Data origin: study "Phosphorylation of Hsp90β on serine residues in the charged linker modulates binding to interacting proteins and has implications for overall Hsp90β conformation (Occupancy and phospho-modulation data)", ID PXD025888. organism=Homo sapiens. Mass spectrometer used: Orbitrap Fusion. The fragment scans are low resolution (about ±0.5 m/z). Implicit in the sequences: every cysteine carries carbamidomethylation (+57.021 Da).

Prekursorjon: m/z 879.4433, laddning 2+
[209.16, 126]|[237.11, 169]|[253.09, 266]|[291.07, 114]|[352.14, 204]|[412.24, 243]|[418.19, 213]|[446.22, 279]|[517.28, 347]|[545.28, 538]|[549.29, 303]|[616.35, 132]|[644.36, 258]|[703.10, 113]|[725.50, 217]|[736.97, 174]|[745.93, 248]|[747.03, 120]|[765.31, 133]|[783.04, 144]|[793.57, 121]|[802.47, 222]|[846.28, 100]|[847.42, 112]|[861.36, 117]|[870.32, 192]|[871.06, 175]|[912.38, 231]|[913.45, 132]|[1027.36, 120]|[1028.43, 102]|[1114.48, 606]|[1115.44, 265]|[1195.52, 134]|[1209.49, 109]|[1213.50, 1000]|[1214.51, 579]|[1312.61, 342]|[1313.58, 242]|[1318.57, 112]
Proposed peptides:
* GK(+8.01)DHVVSDFSEHGSLK(+8.01), 0.99
Monoisotopic mass: 1756.8715 Da
Error: +0.3 ppm
Explained intensity: 81%
Bond coverage: 12 of 15
From protein: Delta-1-pyrroline-5-carboxylate synthase (ALDH18A1, P54886)
Position in protein: 766-781
Species: Homo sapiens
Order not fixed by the main ion series: G1-K2, S10-E11, G13-S14
Ion assignments:
* 1213.50 = y11
* 1114.48 = y10
* 1214.51 = y11 isotope
* 545.28 = b5
* 517.28 = a5
* 1312.61 = y12
* 549.29 = y5
* 446.22 = b4
* 1115.44 = y10 isotope
* 644.36 = b6
* 745.93 = b14^2+
* 412.24 = y4
* 1313.58 = y12 isotope
* 912.38 = y8
* 802.47 = b15^2+
* 725.50 = y13^2+
* 418.19 = a4
* 870.32 = precursor-18^2+
* 783.04 = y14^2+
* 1195.52 = y11-18
* 765.31 = y7
* 913.45 = y8 isotope
* 616.35 = a6
* 1027.36 = y9
* 291.07 = b3-18
* 1318.57 = a12
* 1209.49 = b11
* 846.28 = b8